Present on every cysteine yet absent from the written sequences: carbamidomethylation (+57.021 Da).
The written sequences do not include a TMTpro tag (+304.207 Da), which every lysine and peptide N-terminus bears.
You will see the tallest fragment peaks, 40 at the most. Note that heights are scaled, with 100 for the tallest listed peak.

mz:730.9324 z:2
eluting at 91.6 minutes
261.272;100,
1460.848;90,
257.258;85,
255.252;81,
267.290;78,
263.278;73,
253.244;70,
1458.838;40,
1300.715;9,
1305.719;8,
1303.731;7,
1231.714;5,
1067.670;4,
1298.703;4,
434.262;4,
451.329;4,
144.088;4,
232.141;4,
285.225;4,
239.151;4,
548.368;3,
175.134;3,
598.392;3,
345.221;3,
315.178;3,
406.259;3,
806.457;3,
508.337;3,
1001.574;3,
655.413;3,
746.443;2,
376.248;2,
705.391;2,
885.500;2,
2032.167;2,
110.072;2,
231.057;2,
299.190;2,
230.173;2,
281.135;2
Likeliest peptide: TGIETFGK
Estimated confidence: strong
Mods: only the fixed ones | Precursor mass error: -2.0 ppm | Matched intensity: 2% | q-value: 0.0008 | Order not fixed by the main ion series: G2-I3, E4-T5, G7-K8
Fragment ions: 406.26 -> b1, 508.34 -> y2, 548.37 -> a3, 655.41 -> y3, 806.46 -> b5, 885.50 -> y5

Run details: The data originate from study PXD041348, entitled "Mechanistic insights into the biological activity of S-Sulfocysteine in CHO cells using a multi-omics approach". The specimen is from Cricetulus griseus. Sample conditions: run type: fraction series; strain: CHO-K1 GS; material: cells; extract: tryptic peptides, high pH reversed-phase fraction; fraction: fraction 3. The proteins had been digested by trypsin. The instrument was timsTOF Pro.